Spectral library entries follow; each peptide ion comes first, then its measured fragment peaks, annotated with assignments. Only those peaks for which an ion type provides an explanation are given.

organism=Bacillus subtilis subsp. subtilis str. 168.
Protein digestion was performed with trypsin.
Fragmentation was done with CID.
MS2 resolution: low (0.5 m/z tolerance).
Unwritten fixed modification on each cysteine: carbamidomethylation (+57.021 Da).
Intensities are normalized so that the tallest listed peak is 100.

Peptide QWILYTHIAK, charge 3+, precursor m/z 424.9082
<pre>
218.21	3 [y2]
315.29	7 [b2]
331.30	3 [y3]
366.79	33 [y6^2]
411.23	12 [b3-NH3]
418.95	100 [precursor-H2O^3]
468.38	4 [y4]
479.86	20 [y8^2]
569.40	11 [y5]
570.36	2 [y5 iso1]
</pre>
Assignment confidence: 99%

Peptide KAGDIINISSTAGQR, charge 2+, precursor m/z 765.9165
<pre>
354.18	8 [b4-H2O]
360.36	11 [y3]
372.20	19 [b4]
431.30	7 [y4]
457.37	5 [a5]
485.37	14 [b5]
532.43	8 [y5]
570.51	8 [a6]
581.33	8 [b6-NH3]
598.36	22 [b6]
599.41	8 [b6 iso1]
601.39	9 [y6-H2O]
619.29	34 [y6]
620.30	5 [y6 iso1]
666.47	4 [y13^2]
695.43	13 [b7-NH3]
706.43	100 [y7]
707.51	13 [y7 iso1]
712.56	11 [b7]
713.56	4 [b7 iso1]
756.78	70 [precursor-H2O^2]
819.54	38 [y8]
820.56	6 [y8 iso1]
825.60	26 [b8]
912.59	8 [b9]
916.55	5 [y9-NH3]
933.57	89 [y9]
934.54	22 [y9 iso1]
1046.68	73 [y10]
1047.69	18 [y10 iso1]
1159.74	51 [y11]
1160.70	14 [y11 iso1]
1171.75	8 [b12]
1274.81	7 [y12]
1331.80	26 [y13]
1332.87	7 [y13 iso1]
1356.87	4 [b14]
1402.82	20 [y14]
1403.85	6 [y14 iso1]
</pre>
Assignment confidence: 99%